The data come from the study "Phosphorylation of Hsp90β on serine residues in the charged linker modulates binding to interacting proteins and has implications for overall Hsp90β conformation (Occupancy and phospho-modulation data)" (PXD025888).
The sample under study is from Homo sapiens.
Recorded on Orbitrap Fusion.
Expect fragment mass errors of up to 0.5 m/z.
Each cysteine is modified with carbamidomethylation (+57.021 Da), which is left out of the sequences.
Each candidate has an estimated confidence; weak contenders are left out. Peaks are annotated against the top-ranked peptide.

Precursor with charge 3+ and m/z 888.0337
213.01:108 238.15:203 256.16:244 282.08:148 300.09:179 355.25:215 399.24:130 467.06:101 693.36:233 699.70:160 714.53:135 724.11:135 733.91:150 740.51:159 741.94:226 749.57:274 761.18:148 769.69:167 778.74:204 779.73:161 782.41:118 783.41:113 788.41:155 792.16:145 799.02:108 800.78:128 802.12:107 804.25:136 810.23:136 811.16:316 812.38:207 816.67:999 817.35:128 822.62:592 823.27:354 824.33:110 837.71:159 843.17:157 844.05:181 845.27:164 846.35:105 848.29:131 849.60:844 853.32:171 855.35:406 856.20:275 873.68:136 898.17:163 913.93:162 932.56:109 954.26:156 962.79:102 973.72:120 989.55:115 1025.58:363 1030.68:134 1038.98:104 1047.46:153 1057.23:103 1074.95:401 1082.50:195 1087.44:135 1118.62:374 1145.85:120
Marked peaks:
256.16	y2
355.25	y3
1087.44	y9
741.94	y12(2+)
724.11	b12(2+)
788.41	b13(2+)
238.15	y2-H2O
853.32	y8-H3PO4
989.55	y9-H3PO4
1118.62	y10-H3PO4
1074.95	y18-H3PO4(2+)
213.01	b2-H2O
399.24	b4-H2O
1047.46	b9-H2O
1082.50	b10-H3PO4
843.17	b15-H3PO4(2+)
300.09	b3-H2O or y5(2+)
782.41	y7-H3PO4 or y19(3+)
849.60	b7 or y14(2+)
855.35	precursor-H3PO4(3+)
Ranking:
1. ETSVS[Phospho]K[Label:13C(6)15N(2)]EDTDHEEK[Label:13C(6)15N(2)]AS[Phospho]NEDVTK[Label:13C(6)15N(2)] - very low
2. ETS[Phospho]VSK[Label:13C(6)15N(2)]EDTDHEEK[Label:13C(6)15N(2)]AS[Phospho]NEDVTK[Label:13C(6)15N(2)] - very low
3. ETSVSK[Label:13C(6)15N(2)]EDT[Phospho]DHEEK[Label:13C(6)15N(2)]AS[Phospho]NEDVTK[Label:13C(6)15N(2)] - very low
4. ET[Phospho]SVSK[Label:13C(6)15N(2)]EDTDHEEK[Label:13C(6)15N(2)]AS[Phospho]NEDVTK[Label:13C(6)15N(2)] - very low
Protein: PC4 and SFRS1-interacting protein (PSIP1, O75475) | Position in protein: 114-135 | Species: Homo sapiens | Neutral mass: 2661.079 Da